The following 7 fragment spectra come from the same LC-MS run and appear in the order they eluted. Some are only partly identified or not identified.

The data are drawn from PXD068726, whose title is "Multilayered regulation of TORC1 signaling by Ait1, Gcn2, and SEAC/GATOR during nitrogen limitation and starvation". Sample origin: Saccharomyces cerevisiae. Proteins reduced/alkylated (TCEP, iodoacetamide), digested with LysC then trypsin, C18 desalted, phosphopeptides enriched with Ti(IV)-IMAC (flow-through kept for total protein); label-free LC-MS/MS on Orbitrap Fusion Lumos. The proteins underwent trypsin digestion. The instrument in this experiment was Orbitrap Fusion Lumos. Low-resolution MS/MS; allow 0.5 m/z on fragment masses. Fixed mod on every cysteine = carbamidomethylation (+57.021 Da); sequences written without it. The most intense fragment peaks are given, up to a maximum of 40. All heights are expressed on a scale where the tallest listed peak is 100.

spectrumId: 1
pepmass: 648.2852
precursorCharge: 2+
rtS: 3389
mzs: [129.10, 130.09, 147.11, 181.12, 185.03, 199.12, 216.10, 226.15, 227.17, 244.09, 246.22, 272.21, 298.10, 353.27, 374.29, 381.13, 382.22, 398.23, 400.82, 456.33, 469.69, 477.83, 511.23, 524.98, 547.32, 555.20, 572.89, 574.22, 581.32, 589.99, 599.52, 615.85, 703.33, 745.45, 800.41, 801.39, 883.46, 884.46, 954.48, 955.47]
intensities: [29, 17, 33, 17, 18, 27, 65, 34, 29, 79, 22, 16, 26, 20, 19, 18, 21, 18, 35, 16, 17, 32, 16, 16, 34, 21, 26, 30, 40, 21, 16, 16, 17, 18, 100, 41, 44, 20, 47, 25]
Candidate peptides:
#1 NEAT(+79.97)PEAEQVK (99%)
Chemical formula: C50H83N14O24P
Calculated mass: 1294.5442 Da
Bonds covered: 7 of 10
Taxon: Saccharomyces cerevisiae
Assigned peaks: 800.41 y7, 244.09 b2, 216.10 a2, 954.48 y9-98, 883.46 y8-98, 801.39 y7 isotope, 400.82 y7^2, 226.15 b2-18, 147.11 y1, 477.83 y9-98^2, 574.22 y5, 129.10 y1-18, 298.10 b3-17, 955.47 y9-98 isotope, 246.22 y2, 884.46 y8-98 isotope, 374.29 y3, 398.23 b4-98, 703.33 y6, 599.52 prec-98^2

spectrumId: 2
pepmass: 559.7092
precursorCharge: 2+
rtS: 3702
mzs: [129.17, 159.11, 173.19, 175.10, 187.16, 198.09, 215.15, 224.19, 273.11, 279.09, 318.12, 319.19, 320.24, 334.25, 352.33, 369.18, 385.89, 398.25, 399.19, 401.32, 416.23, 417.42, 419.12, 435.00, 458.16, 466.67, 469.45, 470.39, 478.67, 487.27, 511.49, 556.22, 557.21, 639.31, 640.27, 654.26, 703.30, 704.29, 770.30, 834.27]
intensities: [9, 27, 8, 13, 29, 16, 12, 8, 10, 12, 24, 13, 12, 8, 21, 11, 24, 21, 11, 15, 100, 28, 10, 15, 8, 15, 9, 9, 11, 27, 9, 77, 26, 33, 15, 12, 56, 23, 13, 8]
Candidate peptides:
#1 DAMM(+15.99)S(+79.97)APGSR (80%)
#2 DAM(+15.99)MS(+79.97)APGSR (15%)
Same sequence; the site is what is uncertain.
Taxon: Saccharomyces cerevisiae
Assigned peaks, taking the likeliest candidate: 416.23 y4, 556.22 y6-98, 703.30 y7-98, 187.16 b2, 417.42 y4 isotope, 159.11 a2, 487.27 y5, 557.21 y6-98 isotope, 318.12 b3, 704.29 y7-98 isotope, 398.25 y4-18, 352.33 y7-98^2, 466.67 y8^2, 401.32 y7^2, 175.10 y1, 319.19 y3, 654.26 y6, 834.27 y8-98

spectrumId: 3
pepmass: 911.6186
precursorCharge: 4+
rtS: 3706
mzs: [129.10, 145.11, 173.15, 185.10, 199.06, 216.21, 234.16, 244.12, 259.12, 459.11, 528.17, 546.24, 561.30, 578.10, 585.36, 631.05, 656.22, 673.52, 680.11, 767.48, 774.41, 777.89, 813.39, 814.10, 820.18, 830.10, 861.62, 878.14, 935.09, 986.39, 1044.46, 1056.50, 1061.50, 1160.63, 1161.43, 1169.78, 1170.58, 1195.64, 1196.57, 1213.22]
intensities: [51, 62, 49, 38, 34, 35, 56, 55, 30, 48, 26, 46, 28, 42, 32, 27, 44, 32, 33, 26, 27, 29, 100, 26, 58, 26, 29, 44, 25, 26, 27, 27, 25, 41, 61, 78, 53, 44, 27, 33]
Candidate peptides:
#1 TAEEELSSGGEQSPENEDDNDSKSDENGDDNDSK (75%)
#2 TAEEELSSGGEQSPENEDDNNSKSDENGDDNDSK picked at isotope +1 (15%)
The evidence is split between these peptides.
Assigned peaks, taking the likeliest candidate: 1169.78 y21^2, 145.11 a2, 1161.43 b22^2, 234.16 y2, 129.10 y1-18, 173.15 b2, 1195.64 y11, 878.14 y16^2, 578.10 y5, 673.52 b6, 561.30 y5-17, 1196.57 y11 isotope

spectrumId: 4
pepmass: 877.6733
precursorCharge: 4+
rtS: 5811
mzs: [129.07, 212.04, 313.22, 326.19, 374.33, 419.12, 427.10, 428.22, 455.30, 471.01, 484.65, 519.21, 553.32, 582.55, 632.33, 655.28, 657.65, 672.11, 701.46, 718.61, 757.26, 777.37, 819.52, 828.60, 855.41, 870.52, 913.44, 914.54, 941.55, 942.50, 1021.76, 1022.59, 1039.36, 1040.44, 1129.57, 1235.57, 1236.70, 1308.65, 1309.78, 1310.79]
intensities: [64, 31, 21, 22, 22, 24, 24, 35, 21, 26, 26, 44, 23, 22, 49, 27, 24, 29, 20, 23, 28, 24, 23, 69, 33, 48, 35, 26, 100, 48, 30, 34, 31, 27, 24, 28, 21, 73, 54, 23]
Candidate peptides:
#1 ASS(+79.97)ASRTNLAPNNTSTSSLMKPESSLYLGNSNK (30%)
#2 AS(+79.97)SASRTNLAPNNTSTSSLMKPESSLYLGNSNK (30%)
#3 ASSAS(+79.97)RTNLAPNNTSTSSLMKPESSLYLGNSNK (20%)
#4 another sequence or form (20%)
Same sequence; the site is what is uncertain.
Taxon: Saccharomyces cerevisiae
Assigned peaks, taking the likeliest candidate: 941.55 b10-98, 1308.65 y12, 129.07 y1-18, 1309.78 y12 isotope, 632.33 y6, 870.52 b9-98, 942.50 b10-98 isotope, 519.21 y5, 428.22 b8^2, 855.41 b8, 1039.36 b10, 1021.76 b30-98^3 or y19^2, 1235.57 y23^2, 757.26 b8-98, 655.28 y12^2, 484.65 b9^2, 1129.57 y21^2, 326.19 b3, 701.46 b21-98^3

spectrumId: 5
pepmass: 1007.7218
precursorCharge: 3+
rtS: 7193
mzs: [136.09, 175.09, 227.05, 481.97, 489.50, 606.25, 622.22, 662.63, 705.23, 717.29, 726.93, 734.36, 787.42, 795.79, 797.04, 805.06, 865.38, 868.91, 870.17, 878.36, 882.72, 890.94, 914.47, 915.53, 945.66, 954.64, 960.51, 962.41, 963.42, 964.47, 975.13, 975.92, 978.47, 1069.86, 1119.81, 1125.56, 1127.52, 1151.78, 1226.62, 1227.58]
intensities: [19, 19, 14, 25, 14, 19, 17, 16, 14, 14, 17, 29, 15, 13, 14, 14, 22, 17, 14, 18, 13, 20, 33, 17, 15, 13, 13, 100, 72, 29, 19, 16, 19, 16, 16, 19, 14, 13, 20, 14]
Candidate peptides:
#1 S(+79.97)DEEHT(+79.97)FETADAGSSATYPMQCSALR (15%)
#2 S(+79.97)DEEHTFET(+79.97)ADAGSSATYPMQCSALR (15%)
#3 S(+79.97)DEEHTFETADAGS(+79.97)SATYPMQCSALR (10%)
#4 S(+79.97)DEEHTFETADAGSS(+79.97)ATYPMQCSALR (10%)
#5 another sequence or form (50%)
Same sequence; the site is what is uncertain.
Assigned peaks, taking the likeliest candidate: 962.41 y8, 963.42 y8 isotope, 734.36 y6, 481.97 y8^2, 865.38 y7, 1226.62 y10, 136.09 Imm-Y, 1125.56 y9, 175.09 y1, 975.13 prec-98^3, 606.25 y5, 726.93 b13-98^2, 662.63 b11-98^2, 1069.86 b19-18^2, 1227.58 y10 isotope, 717.29 y6-17

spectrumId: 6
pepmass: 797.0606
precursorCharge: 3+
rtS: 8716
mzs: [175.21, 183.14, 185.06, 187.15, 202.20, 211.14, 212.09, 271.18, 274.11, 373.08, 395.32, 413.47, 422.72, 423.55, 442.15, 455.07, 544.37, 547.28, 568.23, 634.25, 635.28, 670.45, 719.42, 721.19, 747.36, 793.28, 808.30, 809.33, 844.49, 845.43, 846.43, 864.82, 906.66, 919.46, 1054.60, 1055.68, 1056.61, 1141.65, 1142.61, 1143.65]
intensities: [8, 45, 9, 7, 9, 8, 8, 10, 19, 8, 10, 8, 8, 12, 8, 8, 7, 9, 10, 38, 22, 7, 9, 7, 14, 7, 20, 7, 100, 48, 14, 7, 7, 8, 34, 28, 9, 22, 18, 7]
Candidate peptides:
#1 SNS(+79.97)FYNLQTISPIPISGSEVR (35%)
#2 SNSFYNLQTIS(+79.97)PIPISGSEVR (30%)
#3 SNSFY(+79.97)NLQTISPIPISGSEVR (15%)
#4 S(+79.97)NSFYNLQTISPIPISGSEVR (15%)
Same sequence; the site is what is uncertain.
Taxon: Saccharomyces cerevisiae
Assigned peaks, taking the likeliest candidate: 844.49 y8, 845.43 y8 isotope, 634.25 y6, 1054.60 y10, 1055.68 y10 isotope, 1141.65 y11, 808.30 b7-98, 274.11 y2, 1142.61 y11 isotope, 747.36 y7, 271.18 b3-98, 568.23 b9^2, 547.28 y5, 202.20 y3^2 or b2, 185.06 b2-17 or b3^2, 175.21 y1, 422.72 y8^2, 809.33 b7-98 isotope, 793.28 b6

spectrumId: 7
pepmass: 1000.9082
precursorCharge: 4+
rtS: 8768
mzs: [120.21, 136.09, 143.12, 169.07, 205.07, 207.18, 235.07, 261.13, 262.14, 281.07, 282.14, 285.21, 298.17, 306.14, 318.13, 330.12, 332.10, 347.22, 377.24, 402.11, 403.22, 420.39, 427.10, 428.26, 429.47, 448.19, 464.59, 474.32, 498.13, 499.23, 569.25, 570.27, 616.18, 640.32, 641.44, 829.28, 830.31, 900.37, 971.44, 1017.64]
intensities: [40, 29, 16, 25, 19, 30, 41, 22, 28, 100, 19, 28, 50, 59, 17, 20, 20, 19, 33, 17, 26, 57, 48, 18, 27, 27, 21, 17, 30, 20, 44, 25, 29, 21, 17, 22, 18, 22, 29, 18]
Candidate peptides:
#1 YAAAAPAATSAASGDAAPAEEAAAEEEEES(+79.97)DDDMGFGLFD (30%)
#2 YAAAAPAATSAAS(+79.97)GDAAPAEEAAAEEEEESDDDMGFGLFD (15%)
#3 YAAAAPAATS(+79.97)AASGDAAPAEEAAAEEEEESDDDMGFGLFD (10%)
#4 another sequence or form (45%)
Same sequence; the site is what is uncertain.
Assigned peaks, taking the likeliest candidate: 281.07 y2, 306.14 b3, 235.07 b2, 120.21 Imm-F, 377.24 b4, 207.18 a2, 136.09 Imm-Y, 616.18 b7, 448.19 b5